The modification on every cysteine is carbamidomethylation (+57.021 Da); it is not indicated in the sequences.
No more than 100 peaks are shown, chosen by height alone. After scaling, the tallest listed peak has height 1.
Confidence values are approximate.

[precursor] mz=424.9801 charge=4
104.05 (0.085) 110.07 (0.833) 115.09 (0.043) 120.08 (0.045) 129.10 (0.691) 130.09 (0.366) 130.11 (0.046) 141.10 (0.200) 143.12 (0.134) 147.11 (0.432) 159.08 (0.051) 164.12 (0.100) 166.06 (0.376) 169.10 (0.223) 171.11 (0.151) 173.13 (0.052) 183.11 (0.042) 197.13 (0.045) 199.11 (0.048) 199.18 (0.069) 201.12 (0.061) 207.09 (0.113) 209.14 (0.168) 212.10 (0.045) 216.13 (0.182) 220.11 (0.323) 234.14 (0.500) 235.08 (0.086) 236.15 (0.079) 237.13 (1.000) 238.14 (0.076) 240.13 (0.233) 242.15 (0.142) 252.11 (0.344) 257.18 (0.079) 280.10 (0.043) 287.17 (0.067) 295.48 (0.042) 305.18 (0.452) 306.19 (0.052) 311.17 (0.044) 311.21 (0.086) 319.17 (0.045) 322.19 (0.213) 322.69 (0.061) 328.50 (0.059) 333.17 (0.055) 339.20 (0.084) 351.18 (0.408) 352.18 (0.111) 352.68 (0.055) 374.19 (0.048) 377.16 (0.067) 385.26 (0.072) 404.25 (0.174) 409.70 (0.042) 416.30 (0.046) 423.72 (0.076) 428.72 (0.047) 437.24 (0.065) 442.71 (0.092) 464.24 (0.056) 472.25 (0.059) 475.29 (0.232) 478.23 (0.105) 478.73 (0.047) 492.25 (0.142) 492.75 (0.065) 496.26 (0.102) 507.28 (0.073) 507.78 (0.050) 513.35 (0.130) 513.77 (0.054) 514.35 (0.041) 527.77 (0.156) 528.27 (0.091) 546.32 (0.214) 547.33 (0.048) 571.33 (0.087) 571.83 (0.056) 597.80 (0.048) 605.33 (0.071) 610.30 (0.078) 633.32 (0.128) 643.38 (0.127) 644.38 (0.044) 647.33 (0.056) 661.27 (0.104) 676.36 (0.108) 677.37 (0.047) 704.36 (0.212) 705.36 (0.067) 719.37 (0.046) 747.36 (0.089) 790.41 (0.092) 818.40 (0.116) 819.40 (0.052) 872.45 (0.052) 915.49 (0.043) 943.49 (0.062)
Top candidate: VHNPAGNRHAPAAVASK - 0.99
Formula: C72H117N27O21
Calculated monoisotopic mass: 1695.8917 Da
Mass error: -0.3 ppm
Matched intensity: 67%
Cleavages seen: 10 of 16
Order not fixed by the main ion series: V1-H2, P4-H9
Marked peaks: [(237.13, "b(2)"), (110.07, "immonium H"), (129.10, "y(1)-18"), (234.14, "y(2)"), (305.18, "y(3)"), (147.11, "y(1)"), (351.18, "b(3)"), (130.09, "y(1)-17"), (252.11, "HN internal"), (240.13, "APA internal"), (475.29, "y(5)"), (169.10, "PA internal"), (546.32, "y(6)"), (322.19, "y(7)^2"), (141.10, "PA-28 internal"), (216.13, "y(2)-18"), (404.25, "y(4)"), (209.14, "a(2)"), (527.77, "b(10)^2"), (171.11, "AV internal"), (242.15, "AAV internal"), (492.25, "b(9)^2"), (143.12, "AV-28 internal"), (633.32, "PAGNRH internal"), (643.38, "y(7)"), (352.18, "b(3) 13C"), (496.26, "PAGNR internal"), (790.41, "y(16)-18^2"), (528.27, "b(10)^2 13C"), (339.20, "PAAV internal"), (238.14, "b(2) 13C"), (287.17, "y(3)-18"), (492.75, "b(9)^2 13C"), (322.69, "y(7)^2 13C"), (328.50, "b(9)^3"), (647.33, "b(13)^2"), (333.17, "b(3)-18"), (306.19, "y(3) 13C"), (159.08, "AS internal"), (547.33, "y(6) 13C"), (130.11, "y(1)-18 13C"), (212.10, "NP internal"), (644.38, "y(7) 13C"), (311.17, "APAA internal")]

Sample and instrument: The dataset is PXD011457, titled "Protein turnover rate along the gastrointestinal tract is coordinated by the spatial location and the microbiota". The analysed material came from Mus musculus. Conditions of this sample: fraction: SAX fraction pH 11. Proteolysis: trypsin. Fragmentation used: HCD.